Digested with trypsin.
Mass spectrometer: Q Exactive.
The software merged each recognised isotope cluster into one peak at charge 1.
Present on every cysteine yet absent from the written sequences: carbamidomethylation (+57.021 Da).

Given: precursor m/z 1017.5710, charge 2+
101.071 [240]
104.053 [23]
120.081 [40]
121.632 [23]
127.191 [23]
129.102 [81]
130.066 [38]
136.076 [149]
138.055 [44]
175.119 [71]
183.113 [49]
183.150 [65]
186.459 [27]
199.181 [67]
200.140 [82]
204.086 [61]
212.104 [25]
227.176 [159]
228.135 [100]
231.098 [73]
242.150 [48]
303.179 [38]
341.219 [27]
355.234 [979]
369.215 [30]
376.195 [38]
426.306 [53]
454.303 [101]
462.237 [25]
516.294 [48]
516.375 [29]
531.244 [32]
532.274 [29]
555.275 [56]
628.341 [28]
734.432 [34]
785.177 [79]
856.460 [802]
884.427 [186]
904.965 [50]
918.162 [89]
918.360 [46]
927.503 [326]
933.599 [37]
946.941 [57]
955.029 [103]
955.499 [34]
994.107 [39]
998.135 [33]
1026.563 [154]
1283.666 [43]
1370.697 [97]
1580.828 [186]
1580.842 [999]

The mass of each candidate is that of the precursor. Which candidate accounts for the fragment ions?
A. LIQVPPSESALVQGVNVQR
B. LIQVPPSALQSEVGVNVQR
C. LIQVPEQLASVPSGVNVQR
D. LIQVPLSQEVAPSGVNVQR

D, that is, LIQVPLSQEVAPSGVNVQR. Matching b and y ions: 7 for A, 7 for B, 8 for C and 12 for D.

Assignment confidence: 0.99
Peak labels:
* 175.12 = y1
* 303.18 = y2
* 516.29 = y4
* 856.46 = y8
* 927.50 = y9
* 1026.56 = y10
* 1283.67 = y12
* 1370.70 = y13
* 1580.84 = y15
* 227.18 = b2
* 355.23 = b3
* 454.30 = b4
* 734.43 = b7-17
* 199.18 = a2
* 426.31 = a4
* 200.14 = int QV-28
* 228.14 = int QV
* 242.15 = int IQ
* 341.22 = int IQV
* 555.28 = int PLSQE
* 101.07 = imm Q